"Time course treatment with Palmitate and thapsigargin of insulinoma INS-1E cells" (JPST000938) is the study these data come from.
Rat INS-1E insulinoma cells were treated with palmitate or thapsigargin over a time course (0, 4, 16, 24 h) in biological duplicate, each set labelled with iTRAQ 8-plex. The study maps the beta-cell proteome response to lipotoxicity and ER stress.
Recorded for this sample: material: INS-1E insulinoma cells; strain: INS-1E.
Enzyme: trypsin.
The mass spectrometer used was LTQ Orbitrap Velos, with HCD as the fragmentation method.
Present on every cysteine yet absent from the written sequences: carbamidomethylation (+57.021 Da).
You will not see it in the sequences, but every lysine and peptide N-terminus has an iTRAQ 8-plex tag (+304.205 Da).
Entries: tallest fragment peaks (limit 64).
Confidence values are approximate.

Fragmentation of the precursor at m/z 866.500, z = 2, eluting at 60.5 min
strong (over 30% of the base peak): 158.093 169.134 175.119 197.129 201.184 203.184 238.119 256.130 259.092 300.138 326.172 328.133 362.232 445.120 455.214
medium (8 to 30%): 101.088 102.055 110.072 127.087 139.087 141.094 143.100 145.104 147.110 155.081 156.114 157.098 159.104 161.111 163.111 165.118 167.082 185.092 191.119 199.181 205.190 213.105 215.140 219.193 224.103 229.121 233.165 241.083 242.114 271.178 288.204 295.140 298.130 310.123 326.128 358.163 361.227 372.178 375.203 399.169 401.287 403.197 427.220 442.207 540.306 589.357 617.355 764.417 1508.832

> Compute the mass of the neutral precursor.
It comes to 1730.985 Da, via (m/z − 1.00728) × 2.

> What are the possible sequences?
GPSAFIPVEEILR
Match confidence: 0.99
Runners-up: none

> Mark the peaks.
102.055 (imm. E) | 158.093 (y1-17) | 175.119 (y1) | 271.178 (y2-17) | 288.204 (y2) | 362.232 (b1) | 401.287 (y3) | 589.357 (a4) | 617.355 (b4) | 764.417 (b5)

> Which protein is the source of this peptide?
RCG31441 (Sesn2, A0A8I5Y865, Rattus norvegicus), residues 43 to 55.

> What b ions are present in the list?
b1, b4 and b5.